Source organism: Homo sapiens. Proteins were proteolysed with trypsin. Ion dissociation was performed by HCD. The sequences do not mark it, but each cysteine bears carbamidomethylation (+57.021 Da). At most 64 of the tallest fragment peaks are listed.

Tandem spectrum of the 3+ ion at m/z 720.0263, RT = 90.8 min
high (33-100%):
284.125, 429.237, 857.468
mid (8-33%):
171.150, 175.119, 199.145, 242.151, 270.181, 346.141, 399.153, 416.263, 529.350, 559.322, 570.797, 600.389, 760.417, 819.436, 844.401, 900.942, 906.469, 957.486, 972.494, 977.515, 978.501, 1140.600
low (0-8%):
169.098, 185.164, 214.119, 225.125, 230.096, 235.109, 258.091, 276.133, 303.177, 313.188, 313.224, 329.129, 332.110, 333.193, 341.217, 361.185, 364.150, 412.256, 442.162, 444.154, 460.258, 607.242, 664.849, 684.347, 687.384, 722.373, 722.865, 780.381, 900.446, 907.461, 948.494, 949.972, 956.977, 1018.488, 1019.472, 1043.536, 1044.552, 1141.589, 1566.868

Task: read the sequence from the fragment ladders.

The 3+ precursor at m/z 720.0263 corresponds to a neutral mass of 2157.057 Da.

y ladder as read from the C-terminus, with water plus a proton (19.018) as the base:
y1 175.119: +156.101 = R
y2 303.177: +128.058 = Q
y3 416.263: +113.086 = L/I
y4 529.350: +113.087 = L/I
y5 600.389: +71.039 = A
y6 760.417: +160.028 = C(+57.02)
y7 857.468: +97.051 = P
y8 972.494: +115.026 = D
y9 1043.536: +71.042 = A
From: last y ion; to: whole peptide (MH+); difference: 1114.53 = an unassigned stretch

b ladder, starting at 1.007 for a proton, read from the N-terminus:
b2 199.145: +198.138 = a gap consistent with V + V
b3 270.181: +71.036 = A
b4 341.217: +71.036 = A
b5 412.256: +71.039 = A
b6 559.322: +147.066 = F
b7 687.384: +128.062 = Q
b? 1018.488: +331.104 = an unassigned stretch

Joining the ladders at b 1018.488 and y 1043.536: 97.05 = P

Reading, N- to C-terminus: <198.138>AAAFQ<331.104>PADPCALLQR (unresolved stretches are given as masses). Each L may be isoleucine.

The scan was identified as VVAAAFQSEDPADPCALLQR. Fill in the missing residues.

198.138: VV, 198.137 by calculation
331.104: SED, 331.102 by calculation
Peptide mass: 2157.052 Da (calculated).

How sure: 99%
Peak identities:
internal PA 169.098
a(2) 171.150
y(1) 175.119
b(2) 199.145
internal AAA 214.119
internal PC-CO 230.096
internal LQ 242.151
internal PC 258.091
b(3) 270.181
internal FQ 276.133
internal DPA 284.125
y(2) 303.177
internal VAAA 313.188
a(4) 313.224
internal PCA 329.129
internal SED 332.110
b(4) 341.217
internal AAAF 361.185
internal DPAD 399.153
b(5) 412.256
y(3) 416.263
y(7)^2+ 429.237
internal ADPC 444.154
y(4) 529.350
b(6) 559.322
y(10)^2+ 570.797
y(5) 600.389
b(7) 687.384
y(6) 760.417
y(7) 857.468
y(8) 972.494
b(10) 1018.488
y(9) 1043.536